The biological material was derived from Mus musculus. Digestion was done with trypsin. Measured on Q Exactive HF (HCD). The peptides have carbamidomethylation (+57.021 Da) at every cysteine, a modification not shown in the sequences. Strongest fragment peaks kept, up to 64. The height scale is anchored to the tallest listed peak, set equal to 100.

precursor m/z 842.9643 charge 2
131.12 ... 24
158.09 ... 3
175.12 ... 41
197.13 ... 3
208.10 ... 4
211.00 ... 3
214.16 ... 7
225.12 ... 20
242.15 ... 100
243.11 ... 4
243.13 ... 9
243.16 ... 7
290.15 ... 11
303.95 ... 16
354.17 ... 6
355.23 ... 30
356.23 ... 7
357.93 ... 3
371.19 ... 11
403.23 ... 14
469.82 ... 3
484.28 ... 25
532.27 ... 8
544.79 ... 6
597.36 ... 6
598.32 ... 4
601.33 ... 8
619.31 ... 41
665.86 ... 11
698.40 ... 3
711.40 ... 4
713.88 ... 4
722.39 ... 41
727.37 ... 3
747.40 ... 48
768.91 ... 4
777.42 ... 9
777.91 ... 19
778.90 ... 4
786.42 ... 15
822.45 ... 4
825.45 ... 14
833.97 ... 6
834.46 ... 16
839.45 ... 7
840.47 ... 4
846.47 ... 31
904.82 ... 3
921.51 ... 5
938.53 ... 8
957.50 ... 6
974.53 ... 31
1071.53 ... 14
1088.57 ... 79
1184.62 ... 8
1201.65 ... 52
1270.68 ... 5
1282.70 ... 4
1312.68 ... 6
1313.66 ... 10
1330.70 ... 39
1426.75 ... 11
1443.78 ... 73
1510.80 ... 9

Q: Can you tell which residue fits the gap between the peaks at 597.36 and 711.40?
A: They sit 114.04 apart, and that matches asparagine (N) (residue mass 114.04).

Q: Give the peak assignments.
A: y1 (175.12); y2 (290.15); y3 (403.23); y4 (532.27); y5 (619.31); y6 (747.40); y7 (846.47); y8 (974.53); y9 (1088.57); y9(2+) (544.79); y10 (1201.65); y10(2+) (601.33); y11 (1330.70); y11(2+) (665.86); y12 (1443.78); y12(2+) (722.39); y13(2+) (786.42); b2 (242.15); b3 (355.23); b4 (484.28); b5 (597.36); b6 (711.40); b7 (839.45); b8 (938.53); b11 (1282.70); b12(2+) (698.40); b13 (1510.80); y1-17 (158.09); y8-17 (957.50); y9-17 (1071.53); y10-17 (1184.62); y11-18 (1312.68); y11-17 (1313.66); y12-17 (1426.75); y12-17(2+) (713.88); y13-18(2+) (777.42); y13-17(2+) (777.91); b2-17 (225.12); b8-17 (921.51); a2 (214.16); parent-18(2+) (833.97); parent-17(2+) (834.46); NQ internal (243.11); LE internal (243.13); QVK internal (356.23); QLE internal (371.19)

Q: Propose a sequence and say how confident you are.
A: {"IQLELNQVKSEIDR": 0.99}

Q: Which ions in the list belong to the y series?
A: y1, y2, y3, y4, y5, y6, y7, y8, y9, y10, y11, y12 and y13.

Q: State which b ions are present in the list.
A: b2, b3, b4, b5, b6, b7, b8, b11, b12 and b13.